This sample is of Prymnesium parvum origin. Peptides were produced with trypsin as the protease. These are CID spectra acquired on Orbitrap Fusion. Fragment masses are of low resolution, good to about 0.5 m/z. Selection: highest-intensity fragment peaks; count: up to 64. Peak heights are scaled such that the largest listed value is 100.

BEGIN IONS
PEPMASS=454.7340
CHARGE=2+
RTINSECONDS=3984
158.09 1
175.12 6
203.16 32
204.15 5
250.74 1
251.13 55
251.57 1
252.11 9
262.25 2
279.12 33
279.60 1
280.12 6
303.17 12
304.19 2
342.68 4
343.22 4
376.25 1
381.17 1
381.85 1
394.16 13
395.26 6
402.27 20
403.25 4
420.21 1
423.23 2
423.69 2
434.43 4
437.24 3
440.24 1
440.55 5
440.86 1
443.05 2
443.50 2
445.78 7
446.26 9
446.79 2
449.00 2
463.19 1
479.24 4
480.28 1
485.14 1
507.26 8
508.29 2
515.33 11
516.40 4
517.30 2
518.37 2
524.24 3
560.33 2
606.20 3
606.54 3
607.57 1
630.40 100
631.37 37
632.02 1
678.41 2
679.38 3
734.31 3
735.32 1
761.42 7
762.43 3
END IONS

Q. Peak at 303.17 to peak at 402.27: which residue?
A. The match is valine (V): gap 99.10, residue mass 99.07.

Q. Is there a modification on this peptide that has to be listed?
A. Nope.

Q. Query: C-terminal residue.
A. Arginine, R.

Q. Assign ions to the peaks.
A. y1 +R at 175.12; y2 +Q at 303.17; y3 +V at 402.27; y4 +L at 515.33; y5 +D at 630.40; y6 +M at 761.42; b2 +FM at 279.12; b3 +D at 394.16; b4 +L at 507.26; b5 +V at 606.20; b6 +Q at 734.31; a2 at 251.13; a4 at 479.24; prec-H2O++ at 445.78; y3 13C at 403.25; b4 13C at 508.29; y4 13C at 516.40; y5 13C at 631.37; b6 13C at 735.32; y6 13C at 762.43

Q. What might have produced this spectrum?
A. FMDLVQR
Match probability: 0.99
Also possible: none close

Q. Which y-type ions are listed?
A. y1, y2, y3, y4, y5 and y6.

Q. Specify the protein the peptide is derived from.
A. Imidazole acetol-phosphate transaminase (AB1Y20_019161, A0AB34JTP3), residues 364 to 370.

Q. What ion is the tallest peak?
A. mz=630.40; ion=y5; description=the last 5 residues (DLVQR), charge 1+